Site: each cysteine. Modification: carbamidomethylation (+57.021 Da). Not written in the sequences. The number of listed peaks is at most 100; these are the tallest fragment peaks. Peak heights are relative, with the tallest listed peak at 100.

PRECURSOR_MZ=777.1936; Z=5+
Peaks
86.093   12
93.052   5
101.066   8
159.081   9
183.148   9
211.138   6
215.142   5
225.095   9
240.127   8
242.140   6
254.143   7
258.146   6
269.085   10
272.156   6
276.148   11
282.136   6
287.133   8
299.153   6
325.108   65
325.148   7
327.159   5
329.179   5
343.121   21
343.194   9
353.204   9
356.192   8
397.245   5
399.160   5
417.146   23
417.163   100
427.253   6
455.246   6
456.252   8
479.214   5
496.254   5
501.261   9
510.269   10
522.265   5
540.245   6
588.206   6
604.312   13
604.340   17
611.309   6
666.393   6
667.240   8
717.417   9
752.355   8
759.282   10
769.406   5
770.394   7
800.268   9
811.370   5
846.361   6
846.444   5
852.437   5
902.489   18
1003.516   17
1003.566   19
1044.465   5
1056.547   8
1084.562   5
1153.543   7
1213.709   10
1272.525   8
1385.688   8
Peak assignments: 1003.566 y(10); 902.489 y(9); 604.340 y(6); 276.148 y(2); 1213.709 y(12); 717.417 y(7); 1385.688 b(14); 356.192 b(4); 1272.525 b(13); 282.136 b(3)-NH3; 455.246 b(5); 258.146 y(2)-H2O
Proposed peptides:
1. GLQGVGPGCTDETLLSAIASALHTSTMPITGQLSAAVEK: 90%
Molecular formula: C165H277N45O58S2 | Mass error: -6.0 ppm | Bonds covered: 10 of 38 | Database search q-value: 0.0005 | Organism: Homo sapiens | Precursor neutral mass: 3880.932 Da | Order not shown by the fragments: G1-G4, G6-T13, L15-M27, P28-I29, G31-Q32, S34-V37, E38-K39

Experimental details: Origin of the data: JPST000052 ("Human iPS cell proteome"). This one is from Homo sapiens. Experimental condition: strain: 201B7 (induced pluripotent stem cell line); material: cells. The protease here was trypsin. Analysis was carried out on TripleTOF 5600.